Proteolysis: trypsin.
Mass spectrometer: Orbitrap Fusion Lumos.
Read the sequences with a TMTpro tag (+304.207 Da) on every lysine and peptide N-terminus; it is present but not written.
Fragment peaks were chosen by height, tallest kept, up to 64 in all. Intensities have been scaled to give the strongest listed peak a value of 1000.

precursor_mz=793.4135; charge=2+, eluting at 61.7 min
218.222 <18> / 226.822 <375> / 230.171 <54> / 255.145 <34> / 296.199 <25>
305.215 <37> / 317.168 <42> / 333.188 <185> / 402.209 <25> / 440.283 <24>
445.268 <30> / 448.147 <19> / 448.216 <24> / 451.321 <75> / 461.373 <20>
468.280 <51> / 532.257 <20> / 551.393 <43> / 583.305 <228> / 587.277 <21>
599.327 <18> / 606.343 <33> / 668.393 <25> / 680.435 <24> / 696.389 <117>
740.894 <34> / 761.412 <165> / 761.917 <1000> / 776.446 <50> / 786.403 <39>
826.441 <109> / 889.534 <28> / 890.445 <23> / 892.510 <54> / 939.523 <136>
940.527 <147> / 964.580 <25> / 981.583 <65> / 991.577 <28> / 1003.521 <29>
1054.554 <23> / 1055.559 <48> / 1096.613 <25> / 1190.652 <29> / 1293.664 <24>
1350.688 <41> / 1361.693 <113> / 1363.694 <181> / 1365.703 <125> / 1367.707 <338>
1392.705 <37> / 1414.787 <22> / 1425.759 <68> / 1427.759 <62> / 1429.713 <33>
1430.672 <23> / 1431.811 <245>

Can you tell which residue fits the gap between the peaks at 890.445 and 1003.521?
The gap amounts to 113.076; the matching residue is leucine or isoleucine (L/I) at residue mass 113.084.

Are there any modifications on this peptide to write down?
Yes, namely oxidation on M7.

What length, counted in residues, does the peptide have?
11 residues long.

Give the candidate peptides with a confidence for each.
YDIPVVM(ox)DSAR, 0.99

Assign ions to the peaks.
* 583.31 = b2
* 333.19 = y3
* 761.41 = parent-CH4SO^2
* 940.53 = y9-CH4SO 13C
* 939.52 = y9-CH4SO
* 696.39 = b3
* 826.44 = y8-CH4SO
* 892.51 = b5
* 468.28 = b1
* 305.22 = intact tag
* 1003.52 = y9
* 991.58 = b6
* 668.39 = a3
* 448.22 = y4
* 440.28 = a1
* 1054.55 = y10-CH4SO
* 890.45 = y8